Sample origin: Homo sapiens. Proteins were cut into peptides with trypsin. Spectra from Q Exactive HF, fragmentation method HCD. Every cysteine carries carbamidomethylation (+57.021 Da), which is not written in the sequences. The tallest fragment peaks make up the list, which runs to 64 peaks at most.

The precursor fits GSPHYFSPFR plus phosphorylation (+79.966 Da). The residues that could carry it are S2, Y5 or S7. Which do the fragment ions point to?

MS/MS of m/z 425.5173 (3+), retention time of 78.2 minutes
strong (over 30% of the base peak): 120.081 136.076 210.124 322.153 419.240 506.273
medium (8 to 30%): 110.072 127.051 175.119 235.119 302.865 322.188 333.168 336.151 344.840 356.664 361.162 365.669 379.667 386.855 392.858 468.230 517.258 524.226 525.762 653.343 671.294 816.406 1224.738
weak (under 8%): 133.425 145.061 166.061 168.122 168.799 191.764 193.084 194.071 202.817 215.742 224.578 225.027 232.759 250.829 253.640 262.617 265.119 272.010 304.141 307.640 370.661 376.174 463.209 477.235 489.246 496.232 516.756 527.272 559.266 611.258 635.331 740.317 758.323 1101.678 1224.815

Compatible with y7++ at 477.235, y8++ at 525.762 and y6 at 816.406: S2. Not compatible: Y5. y4 at 506.273, y5 at 653.343 and y6 at 816.406 can be explained by S2 but not by S7. The modification lies on S2, hence GS[+79.9663]PHYFSPFR.

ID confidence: 0.99
Fragment ions:
419.240	y3
506.273	y4
136.076	Y immonium
120.081	F immonium
210.124	y3++
361.162	b4-H3PO4
816.406	y6
235.119	PH internal
322.188	y2
392.858	parent-H3PO4+++
175.119	y1
336.151	b6-H3PO4++
127.051	b2-H3PO4
379.667	b7-H3PO4++
653.343	y5
525.762	y8++
524.226	b5-H3PO4
110.072	H immonium
468.230	y7-H2O++
671.294	b6-H3PO4
253.640	y4++
477.235	y7++
635.331	y5-H2O
516.756	y8-H2O++
225.027	b2
489.246	y4-NH3
758.323	b7-H3PO4
262.617	b5-H3PO4++